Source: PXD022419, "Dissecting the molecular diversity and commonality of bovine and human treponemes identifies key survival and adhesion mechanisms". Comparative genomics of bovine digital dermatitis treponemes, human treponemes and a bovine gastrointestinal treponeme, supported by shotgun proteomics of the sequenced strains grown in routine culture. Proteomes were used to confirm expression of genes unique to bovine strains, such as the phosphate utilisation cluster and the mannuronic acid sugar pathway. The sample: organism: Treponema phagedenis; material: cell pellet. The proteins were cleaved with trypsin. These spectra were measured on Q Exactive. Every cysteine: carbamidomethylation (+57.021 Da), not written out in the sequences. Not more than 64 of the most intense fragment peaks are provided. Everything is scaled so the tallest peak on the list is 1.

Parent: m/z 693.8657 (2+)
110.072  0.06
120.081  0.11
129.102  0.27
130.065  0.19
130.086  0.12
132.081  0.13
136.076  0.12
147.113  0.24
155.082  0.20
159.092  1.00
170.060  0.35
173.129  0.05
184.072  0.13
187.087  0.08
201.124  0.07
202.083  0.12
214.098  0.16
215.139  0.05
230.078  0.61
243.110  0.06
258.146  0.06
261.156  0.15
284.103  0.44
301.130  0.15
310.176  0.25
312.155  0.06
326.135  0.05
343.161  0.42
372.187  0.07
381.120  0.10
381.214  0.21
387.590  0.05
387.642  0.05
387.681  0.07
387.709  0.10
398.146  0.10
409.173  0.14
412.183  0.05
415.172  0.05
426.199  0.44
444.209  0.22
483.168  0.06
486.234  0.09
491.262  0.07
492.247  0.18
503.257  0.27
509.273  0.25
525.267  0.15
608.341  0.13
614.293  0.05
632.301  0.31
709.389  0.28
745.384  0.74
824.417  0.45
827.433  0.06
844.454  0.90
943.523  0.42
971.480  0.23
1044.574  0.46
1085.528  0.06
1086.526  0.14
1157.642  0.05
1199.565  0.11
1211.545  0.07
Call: NDLTVVLENQNK
Est. probability: 0.99
Calculated monoisotopic mass: 1385.7151 Da; Error: +1.3 ppm; Explained intensity: 50%; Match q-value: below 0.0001
Fragment ions:
mz,ion
844.454,y7
745.384,y6
230.078,b2
1044.574,y9
426.199,b4-H2O
343.161,b3
943.523,y8
632.301,y5
129.102,y1-H2O
503.257,y4
147.113,y1
444.209,b4
261.156,y2
525.267,b5-H2O
202.083,a2
130.086,y1-NH3
486.234,y4-NH3
372.187,y3-NH3
201.124,int. TV
243.110,int. NQ
827.433,y7-NH3
326.135,b3-NH3
173.129,int. TV-CO
215.139,int. LT
614.293,y5-H2O